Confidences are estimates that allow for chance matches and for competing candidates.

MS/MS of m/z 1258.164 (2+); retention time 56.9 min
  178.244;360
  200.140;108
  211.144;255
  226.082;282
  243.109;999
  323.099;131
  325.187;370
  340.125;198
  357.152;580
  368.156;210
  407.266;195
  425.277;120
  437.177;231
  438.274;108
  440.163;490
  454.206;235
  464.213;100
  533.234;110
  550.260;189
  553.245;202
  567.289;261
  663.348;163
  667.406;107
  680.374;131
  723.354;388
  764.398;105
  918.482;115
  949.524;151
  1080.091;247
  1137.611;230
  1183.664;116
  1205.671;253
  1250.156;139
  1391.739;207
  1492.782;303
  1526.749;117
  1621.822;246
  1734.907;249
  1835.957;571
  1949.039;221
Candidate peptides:
1) NQNPIITLETADKQLLGLIC(+119.00)AK (prob. 90%)
PTMs: cysteinylation on C20
Explained intensity: 81%
Protein: Large ribosomal subunit protein uL6 (rplF, A0A2A6EDS4)
Protein's organism: Prevotella intermedia
Neutral mass: 2514.313 Da
Residues whose order the peaks leave open: N1-Q2, A11-D12, K13-Q14, G17-L18, C20-K22
Assignments: 200.140 (y(2)-H2O) | 211.144 (internal-PI) | 226.082 (b(2)-NH3) | 243.109 (b(2)) | 325.187 (internal-NPI) | 340.125 (b(3)-NH3) | 357.152 (b(3)) | 425.277 (internal-PIIT) | 437.177 (b(4)-NH3) | 440.163 (y(3)) | 454.206 (b(4)) | 550.260 (b(5)-NH3) | 553.245 (y(4)) | 567.289 (b(5)) | 663.348 (b(6)-NH3) | 667.406 (internal-PIITLE) | 680.374 (b(6)) | 723.354 (y(6)) | 764.398 (b(7)-NH3) | 918.482 (y(16)(2+)) | 949.524 (y(8)) | 1080.091 (y(19)(2+)) | 1205.671 (y(10)) | 1391.739 (y(12)) | 1492.782 (y(13)) | 1621.822 (y(14)) | 1734.907 (y(15)) | 1835.957 (y(16)) | 1949.039 (y(17))

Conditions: Material from Prevotella intermedia ATCC 25611 = DSM 20706 was analysed. Sample conditions: strain: ATCC 25611. Peptides were produced with trypsin as the protease. Instrument used: Orbitrap Fusion Lumos.